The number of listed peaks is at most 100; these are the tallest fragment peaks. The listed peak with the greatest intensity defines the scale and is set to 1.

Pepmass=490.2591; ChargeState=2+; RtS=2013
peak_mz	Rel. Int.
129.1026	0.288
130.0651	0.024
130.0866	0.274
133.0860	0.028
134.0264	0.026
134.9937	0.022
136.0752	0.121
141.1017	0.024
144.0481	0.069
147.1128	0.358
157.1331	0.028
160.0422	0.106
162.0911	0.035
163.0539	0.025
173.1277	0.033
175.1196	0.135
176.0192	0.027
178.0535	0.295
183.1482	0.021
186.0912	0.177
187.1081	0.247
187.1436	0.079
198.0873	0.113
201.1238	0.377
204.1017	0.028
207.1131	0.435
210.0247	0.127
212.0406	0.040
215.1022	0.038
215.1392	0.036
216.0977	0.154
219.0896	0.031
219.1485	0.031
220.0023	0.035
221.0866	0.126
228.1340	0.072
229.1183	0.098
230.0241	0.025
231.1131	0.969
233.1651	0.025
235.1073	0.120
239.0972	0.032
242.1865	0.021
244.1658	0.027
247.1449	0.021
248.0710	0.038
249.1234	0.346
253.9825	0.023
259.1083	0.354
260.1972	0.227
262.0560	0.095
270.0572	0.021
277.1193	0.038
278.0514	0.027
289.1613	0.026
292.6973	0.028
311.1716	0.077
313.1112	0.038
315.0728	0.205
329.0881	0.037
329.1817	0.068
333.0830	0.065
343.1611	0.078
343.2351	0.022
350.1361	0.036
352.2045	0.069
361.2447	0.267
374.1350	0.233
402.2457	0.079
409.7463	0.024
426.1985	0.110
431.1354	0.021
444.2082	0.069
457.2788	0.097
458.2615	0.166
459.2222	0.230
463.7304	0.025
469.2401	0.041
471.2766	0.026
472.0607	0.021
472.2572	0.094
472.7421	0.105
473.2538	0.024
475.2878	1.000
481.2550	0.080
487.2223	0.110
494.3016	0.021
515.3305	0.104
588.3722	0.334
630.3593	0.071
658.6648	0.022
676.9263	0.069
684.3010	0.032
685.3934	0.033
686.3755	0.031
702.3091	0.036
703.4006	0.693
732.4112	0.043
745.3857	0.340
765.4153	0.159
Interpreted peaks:
147.11: y1
260.20: y2
361.24: y3
475.29: y4
588.37: y5
703.40: y6
352.20: y6++
277.12: b2
129.10: y1-H2O
130.09: y1-NH3
242.19: y2-H2O
343.24: y3-H2O
457.28: y4-H2O
458.26: y4-NH3
685.39: y6-H2O
686.38: y6-NH3
259.11: b2-H2O
374.14: b3-H2O
487.22: b4-H2O
702.31: b6-H2O
249.12: a2
481.26: p-H2O++
311.17: INT-H2O internal
329.18: INT internal
343.16: DIN internal
444.21: DINT internal
Best candidate: EFDINTLK
Match confidence: 0.99
PTMs: none; Chemical formula: C44H70N10O15; Cleavages seen: 6 of 7; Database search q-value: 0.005; Protein: Myosin, essential light chain (mlcE, P09402); Position in protein: 55-62; Neutral mass: 978.504 Da
Likely also present: SFDDLINR (2+, m/z 490.25): y1 175.12, b2 235.11, y2 289.16, b3 350.14, y3 402.25, y4 515.33, y5 630.36, y6 745.39

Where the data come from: The sample comes from Dictyostelium discoideum. Recorded for this sample: strain: AX3; genotype: wild type; treatment: immunoprecipitation with anti-O-Ser-fucose antibody; extract: anti-FOS immunoprecipitate. Protein digestion was performed with trypsin. The instrument in this experiment was Q Exactive Plus; ions were fragmented by HCD.